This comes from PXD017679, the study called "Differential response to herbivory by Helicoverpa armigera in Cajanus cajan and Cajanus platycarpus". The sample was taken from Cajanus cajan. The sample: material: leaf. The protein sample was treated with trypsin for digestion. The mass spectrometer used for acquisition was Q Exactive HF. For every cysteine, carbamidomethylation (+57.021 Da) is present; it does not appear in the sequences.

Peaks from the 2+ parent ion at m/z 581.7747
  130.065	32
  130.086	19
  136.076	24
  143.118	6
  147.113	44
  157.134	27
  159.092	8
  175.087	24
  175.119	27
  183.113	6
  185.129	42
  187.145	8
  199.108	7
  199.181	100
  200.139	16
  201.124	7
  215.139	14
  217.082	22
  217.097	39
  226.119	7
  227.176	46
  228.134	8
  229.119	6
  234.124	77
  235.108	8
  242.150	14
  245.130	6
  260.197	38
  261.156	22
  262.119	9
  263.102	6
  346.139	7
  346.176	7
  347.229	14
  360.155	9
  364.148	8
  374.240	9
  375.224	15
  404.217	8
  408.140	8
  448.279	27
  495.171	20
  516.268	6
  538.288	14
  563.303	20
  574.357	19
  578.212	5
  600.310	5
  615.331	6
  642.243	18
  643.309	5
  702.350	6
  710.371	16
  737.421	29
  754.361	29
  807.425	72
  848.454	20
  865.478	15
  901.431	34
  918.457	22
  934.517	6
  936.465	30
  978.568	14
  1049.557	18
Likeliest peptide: NFFSEYDIK
Posterior probability: 0.99
PTMs: none
Elemental formula: C55H75N11O17
Precursor mass error: +0.5 ppm
Backbone bonds with an ion: 6 of 8
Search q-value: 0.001
Organism: Cajanus cajan
Order taken from the database: N1-F2, S4-E5
Annotation:
  130.065	32 n/a
  130.086	19 y1-NH3
  136.076	24 Imm-Y
  143.118	6 n/a
  147.113	44 y1
  157.134	27 n/a
  159.092	8 n/a
  175.087	24 n/a
  175.119	27 n/a
  183.113	6 n/a
  185.129	42 n/a
  187.145	8 n/a
  199.108	7 n/a
  199.181	100 n/a
  200.139	16 n/a
  201.124	7 n/a
  215.139	14 n/a
  217.082	22 n/a
  217.097	39 n/a
  226.119	7 n/a
  227.176	46 n/a
  228.134	8 n/a
  229.119	6 n/a
  234.124	77 a2
  235.108	8 n/a
  242.150	14 n/a
  245.130	6 n/a
  260.197	38 y2
  261.156	22 n/a
  262.119	9 b2
  263.102	6 n/a
  346.139	7 int FSE-H2O
  346.176	7 n/a
  347.229	14 n/a
  360.155	9 n/a
  364.148	8 int FSE
  374.240	9 n/a
  375.224	15 y3
  404.217	8 n/a
  408.140	8 int EYD
  448.279	27 n/a
  495.171	20 int SEYD
  516.268	6 n/a
  538.288	14 y4
  563.303	20 n/a
  574.357	19 n/a
  578.212	5 n/a
  600.310	5 n/a
  615.331	6 n/a
  642.243	18 n/a
  643.309	5 n/a
  702.350	6 n/a
  710.371	16 n/a
  737.421	29 n/a
  754.361	29 y6
  807.425	72 n/a
  848.454	20 n/a
  865.478	15 n/a
  901.431	34 y7
  918.457	22 n/a
  934.517	6 n/a
  936.465	30 n/a
  978.568	14 n/a
  1049.557	18 n/a